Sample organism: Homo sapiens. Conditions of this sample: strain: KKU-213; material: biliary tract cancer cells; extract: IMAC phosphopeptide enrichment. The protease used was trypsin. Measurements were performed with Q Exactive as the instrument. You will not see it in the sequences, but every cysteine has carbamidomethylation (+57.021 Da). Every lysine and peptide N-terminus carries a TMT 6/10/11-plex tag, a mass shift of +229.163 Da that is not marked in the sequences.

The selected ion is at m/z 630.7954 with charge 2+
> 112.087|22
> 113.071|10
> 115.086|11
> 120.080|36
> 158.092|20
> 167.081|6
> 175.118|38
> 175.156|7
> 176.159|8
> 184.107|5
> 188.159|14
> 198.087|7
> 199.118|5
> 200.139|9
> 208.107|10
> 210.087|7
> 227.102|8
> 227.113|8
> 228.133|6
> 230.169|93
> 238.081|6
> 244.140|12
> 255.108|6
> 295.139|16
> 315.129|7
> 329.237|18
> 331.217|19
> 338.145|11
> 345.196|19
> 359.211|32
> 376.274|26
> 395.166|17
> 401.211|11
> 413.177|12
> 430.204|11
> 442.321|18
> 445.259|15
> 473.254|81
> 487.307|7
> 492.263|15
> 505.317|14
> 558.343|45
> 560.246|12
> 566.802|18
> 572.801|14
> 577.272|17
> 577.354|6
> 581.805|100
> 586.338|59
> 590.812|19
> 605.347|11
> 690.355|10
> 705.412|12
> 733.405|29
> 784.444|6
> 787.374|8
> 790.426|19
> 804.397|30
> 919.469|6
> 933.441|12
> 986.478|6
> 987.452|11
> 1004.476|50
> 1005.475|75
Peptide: ENIFGES[Phospho]R
Confidence: 0.99
Close rivals: n/a
Mods: phosphorylation on S7 | Elemental formula: C48[13C]4H83N13[15N]O20P | Bonds covered: 7 of 7 | Precursor neutral mass: 1259.576 Da
Peak identities:
- imm. R-NH3, 112.087
- imm. F, 120.080
- y1-NH3+, 158.092
- y1+, 175.118
- NI-CO internal, 200.139
- NI internal, 228.133
- whole tag, 230.169
- y2-H3PO4+, 244.140
- a1+, 331.217
- b1+, 359.211
- y4-H3PO4+, 430.204
- a2+, 445.259
- b2+, 473.254
- a3+, 558.343
- y5-H3PO4+, 577.272
- parent-H3PO4++, 581.805
- b3+, 586.338
- y6-H3PO4+, 690.355
- a4+, 705.412
- b4+, 733.405
- b5+, 790.426
- y7-H3PO4+, 804.397
- b6+, 919.469